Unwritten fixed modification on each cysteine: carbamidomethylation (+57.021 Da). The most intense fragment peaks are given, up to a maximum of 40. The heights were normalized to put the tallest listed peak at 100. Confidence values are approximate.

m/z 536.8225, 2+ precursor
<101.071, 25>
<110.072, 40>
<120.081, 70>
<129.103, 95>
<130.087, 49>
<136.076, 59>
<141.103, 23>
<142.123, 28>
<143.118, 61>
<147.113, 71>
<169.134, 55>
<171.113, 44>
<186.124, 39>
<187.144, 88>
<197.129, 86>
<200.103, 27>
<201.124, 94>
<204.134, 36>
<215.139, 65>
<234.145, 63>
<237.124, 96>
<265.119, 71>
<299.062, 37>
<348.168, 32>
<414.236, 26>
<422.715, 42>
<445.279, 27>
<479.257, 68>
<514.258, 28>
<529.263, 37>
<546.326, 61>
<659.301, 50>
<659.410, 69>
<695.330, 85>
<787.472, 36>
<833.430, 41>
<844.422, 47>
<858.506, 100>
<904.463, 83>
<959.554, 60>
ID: ITAQLTGAIGK (0.99)
Modifications: none | Chemical formula: C47H85N13O15 | Calculated monoisotopic mass: 1071.6288 Da | Precursor error: +1.5 ppm | Matched intensity: 42% | Backbone bonds with an ion: 8 of 10 | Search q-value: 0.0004 | Source protein: Cullin associated and neddylation dissociated 2 (putative) (CAND2, E1BVC2) | Location: 134-144 | Residues whose order the peaks leave open: G7-I9
Marked peaks: 147.113 [y1], 204.134 [y2], 445.279 [y5], 546.326 [y6], 659.410 [y7], 787.472 [y8], 858.506 [y9], 959.554 [y10], 215.139 [b2], 414.236 [b4], 129.103 [y1-H2O], 130.087 [y1-NH3], 186.124 [y2-H2O], 197.129 [b2-H2O], 187.144 [a2], 101.071 [imm Q]

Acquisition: Experimental condition: organism: Gallus gallus; fraction: high-pH fraction 7. Cleavage enzyme: trypsin. Fragment spectra were generated by HCD and measured on Q Exactive.